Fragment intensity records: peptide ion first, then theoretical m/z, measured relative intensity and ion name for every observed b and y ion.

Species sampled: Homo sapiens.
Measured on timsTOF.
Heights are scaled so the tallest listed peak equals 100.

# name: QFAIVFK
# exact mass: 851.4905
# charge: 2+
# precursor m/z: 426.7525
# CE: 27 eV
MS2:
294.181 = 62 (y2)
347.171 = 28 (b3)
393.250 = 69 (y3)
506.334 = 31 (y4)
577.371 = 100 (y5)
724.439 = 43 (y6)

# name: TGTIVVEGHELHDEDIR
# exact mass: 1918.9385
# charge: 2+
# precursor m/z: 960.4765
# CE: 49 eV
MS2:
260.124 = 21 (b3)
288.203 = 53 (y2)
373.208 = 62 (b4)
472.277 = 100 (b5)
532.273 = 54 (y4)
571.345 = 18 (b6)
647.299 = 39 (y5)
700.388 = 35 (b7)
784.358 = 39 (y6)
894.468 = 38 (b9)
897.442 = 39 (y7)
1026.485 = 34 (y8)
1163.544 = 66 (y9)
1349.608 = 33 (y11)
1448.676 = 18 (y12)

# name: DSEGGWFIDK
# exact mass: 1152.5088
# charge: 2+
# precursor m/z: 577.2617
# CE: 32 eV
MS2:
262.140 = 18 (y2)
375.224 = 37 (y3)
522.292 = 28 (y4)
708.372 = 48 (y5)
765.393 = 42 (y6)
779.299 = 17 (b7)
822.414 = 100 (y7)
951.457 = 11 (y8)

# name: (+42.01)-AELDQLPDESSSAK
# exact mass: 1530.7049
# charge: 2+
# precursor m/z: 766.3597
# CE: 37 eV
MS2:
356.182 = 100 (b3)
471.209 = 79 (b4)
479.246 = 78 (y5)
608.289 = 95 (y6)
712.351 = 100 (b6)
723.316 = 55 (y7)
820.368 = 68 (y8)
933.452 = 64 (y9)

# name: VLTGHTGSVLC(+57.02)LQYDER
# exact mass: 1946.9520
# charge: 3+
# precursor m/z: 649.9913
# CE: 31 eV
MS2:
304.162 = 33 (y2)
412.201 = 37 (y6²⁺)
419.188 = 21 (y3)
492.216 = 28 (y7²⁺)
508.288 = 3 (b5)
582.252 = 31 (y4)
609.336 = 12 (b6)
710.310 = 100 (y5)
753.389 = 20 (b8)
823.394 = 31 (y6)
852.457 = 33 (b9)
868.407 = 20 (y15²⁺)
965.541 = 10 (b10)
983.425 = 18 (y7)
1096.509 = 35 (y8)
1125.572 = 24 (b11)

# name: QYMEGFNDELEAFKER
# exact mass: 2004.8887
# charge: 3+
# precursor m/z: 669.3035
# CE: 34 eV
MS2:
292.129 = 66 (b2)
390.206 = 71 (y6²⁺)
423.170 = 15 (b3)
432.257 = 56 (y3)
446.748 = 37 (y7²⁺)
511.269 = 53 (y8²⁺)
568.783 = 34 (y9²⁺)
579.325 = 48 (y4)
609.234 = 33 (b5)
625.804 = 30 (y10²⁺)
650.362 = 51 (y5)
699.338 = 15 (y11²⁺)
727.849 = 54 (y12²⁺)
779.405 = 100 (y6)
792.370 = 29 (y13²⁺)
857.891 = 52 (y14²⁺)
892.489 = 42 (y7)
939.422 = 37 (y15²⁺)
985.372 = 33 (b8)
1021.531 = 26 (y8)
1136.558 = 45 (y9)

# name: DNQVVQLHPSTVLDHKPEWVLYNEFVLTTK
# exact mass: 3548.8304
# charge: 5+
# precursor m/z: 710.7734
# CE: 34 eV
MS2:
349.208 = 57 (y3)
462.292 = 88 (y4)
556.273 = 42 (b5)
561.361 = 44 (y5)
614.335 = 100 (y10²⁺)
708.429 = 36 (y6)
821.430 = 39 (y13²⁺)
837.472 = 55 (y7)
934.474 = 40 (b8)
951.515 = 66 (y8)
955.000 = 26 (b17²⁺)
1019.521 = 50 (b18²⁺)
1060.047 = 81 (y17²⁺)
1114.578 = 29 (y9)
1116.589 = 39 (y18²⁺)
1227.662 = 10 (y10)

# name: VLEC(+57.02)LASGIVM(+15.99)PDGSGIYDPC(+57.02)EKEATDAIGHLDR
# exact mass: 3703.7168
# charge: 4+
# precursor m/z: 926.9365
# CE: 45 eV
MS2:
391.219 = 59 (y7²⁺)
502.233 = 30 (b4)
534.775 = 100 (y10²⁺)
540.289 = 55 (y4)
597.310 = 28 (y5)
599.297 = 50 (y11²⁺)
686.354 = 35 (b6)
773.386 = 33 (b7)
781.432 = 41 (y7)
830.408 = 38 (b8)
856.407 = 34 (y15²⁺)
913.921 = 28 (y16²⁺)
943.492 = 16 (b9)
995.452 = 41 (y17²⁺)
997.506 = 34 (y9)
1042.560 = 28 (b10)
1068.543 = 29 (y10)
1080.505 = 32 (y19²⁺)
1189.596 = 16 (b11)
1258.572 = 26 (y23²⁺)

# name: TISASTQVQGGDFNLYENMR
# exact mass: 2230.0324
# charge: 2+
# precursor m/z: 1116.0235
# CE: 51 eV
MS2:
420.202 = 34 (y3)
549.245 = 100 (y4)
561.288 = 35 (b6)
689.346 = 48 (b7)
712.308 = 17 (y5)
788.415 = 21 (b8)
825.392 = 45 (y6)
916.473 = 42 (b9)
939.435 = 24 (y7)
1086.504 = 43 (y8)
1201.531 = 46 (y9)
1315.574 = 47 (y11)
1443.632 = 60 (y12)

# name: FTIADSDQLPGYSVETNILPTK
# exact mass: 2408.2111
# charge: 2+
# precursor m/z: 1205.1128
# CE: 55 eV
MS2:
345.213 = 58 (y3)
458.297 = 100 (y4)
548.271 = 80 (b5)
878.389 = 73 (b8)
1101.615 = 24 (y10)
1418.753 = 48 (y13)

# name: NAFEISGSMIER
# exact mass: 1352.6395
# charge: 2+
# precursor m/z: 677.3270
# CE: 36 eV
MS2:
333.156 = 66 (b3)
462.198 = 41 (b4)
548.286 = 100 (y4)
575.282 = 7 (b5)
662.314 = 35 (b6)
692.340 = 8 (y6)
779.372 = 71 (y7)
892.456 = 66 (y8)
1021.498 = 33 (y9)
1168.567 = 27 (y10)